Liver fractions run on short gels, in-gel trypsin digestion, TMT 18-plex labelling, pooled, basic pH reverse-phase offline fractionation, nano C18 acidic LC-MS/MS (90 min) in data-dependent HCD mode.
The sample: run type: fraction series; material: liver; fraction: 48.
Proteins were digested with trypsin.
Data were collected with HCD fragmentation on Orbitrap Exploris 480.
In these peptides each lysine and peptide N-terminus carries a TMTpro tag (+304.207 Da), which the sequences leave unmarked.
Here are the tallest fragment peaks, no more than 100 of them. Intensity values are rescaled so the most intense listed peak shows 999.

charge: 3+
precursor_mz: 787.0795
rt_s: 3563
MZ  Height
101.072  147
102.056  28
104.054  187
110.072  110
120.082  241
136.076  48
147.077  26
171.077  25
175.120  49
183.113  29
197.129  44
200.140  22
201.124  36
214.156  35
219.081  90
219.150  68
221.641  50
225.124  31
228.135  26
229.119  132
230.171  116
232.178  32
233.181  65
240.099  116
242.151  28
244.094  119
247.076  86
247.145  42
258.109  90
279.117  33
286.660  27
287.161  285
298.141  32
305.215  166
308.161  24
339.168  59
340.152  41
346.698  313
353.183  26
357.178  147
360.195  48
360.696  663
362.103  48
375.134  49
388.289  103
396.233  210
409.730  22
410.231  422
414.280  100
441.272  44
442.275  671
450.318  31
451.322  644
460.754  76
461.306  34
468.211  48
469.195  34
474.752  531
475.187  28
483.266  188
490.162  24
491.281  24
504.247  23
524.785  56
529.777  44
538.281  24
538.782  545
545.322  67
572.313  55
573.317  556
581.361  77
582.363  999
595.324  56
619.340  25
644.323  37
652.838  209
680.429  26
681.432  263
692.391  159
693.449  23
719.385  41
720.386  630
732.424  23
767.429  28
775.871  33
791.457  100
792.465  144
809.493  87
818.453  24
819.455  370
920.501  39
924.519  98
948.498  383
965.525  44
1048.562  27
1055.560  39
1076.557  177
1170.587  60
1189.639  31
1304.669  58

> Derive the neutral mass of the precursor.
With 1.00728 as the proton mass, (m/z − 1.00728) × 3 = 2358.217 Da.

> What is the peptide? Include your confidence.
HMFVEQIDMDQVMK 99%

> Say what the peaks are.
[(101.072, "imm. Q"), (102.056, "imm. E"), (104.054, "imm. M"), (110.072, "imm. H"), (120.082, "imm. F"), (200.140, "internal QV-CO"), (201.124, "internal VE-CO"), (214.156, "internal QI-CO"), (219.081, "internal DM-CO"), (219.150, "internal FV-CO"), (221.641, "b1++"), (228.135, "internal QV"), (229.119, "internal VE"), (240.099, "internal EQ-H2O"), (242.151, "internal QI"), (244.094, "internal DQ"), (247.076, "internal DM"), (247.145, "internal FV"), (258.109, "internal EQ"), (279.117, "internal MF"), (287.161, "b2++"), (305.215, "whole tag"), (339.168, "internal VEQ-H2O"), (357.178, "internal VEQ"), (360.696, "b3++"), (362.103, "internal DMD"), (375.134, "internal MDQ"), (410.231, "b4++"), (414.280, "a1"), (442.275, "b1"), (451.322, "y1"), (474.752, "b5++"), (475.187, "internal IDMD"), (490.162, "internal DMDQ"), (504.247, "internal FVEQ"), (529.777, "b6-H2O++"), (538.782, "b6++"), (545.322, "a2"), (573.317, "b2"), (582.363, "y2"), (595.324, "b7++"), (644.323, "b8-NH3++"), (652.838, "b8++"), (681.432, "y3"), (692.391, "a3"), (720.386, "b3"), (775.871, "b10++"), (791.457, "a4"), (792.465, "y4-NH3"), (809.493, "y4"), (819.455, "b4"), (920.501, "a5"), (924.519, "y5"), (948.498, "b5"), (1048.562, "a6"), (1055.560, "y6"), (1076.557, "b6"), (1170.587, "y7"), (1189.639, "b7"), (1304.669, "b8")]

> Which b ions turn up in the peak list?
b1, b2, b3, b4, b5, b6, b7, b8 and b10.

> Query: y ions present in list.
y1, y2, y3, y4, y5, y6 and y7.

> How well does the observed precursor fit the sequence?
The error is +5.7 ppm relative to the theoretical m/z of 787.0750.

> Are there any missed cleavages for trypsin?
None were missed.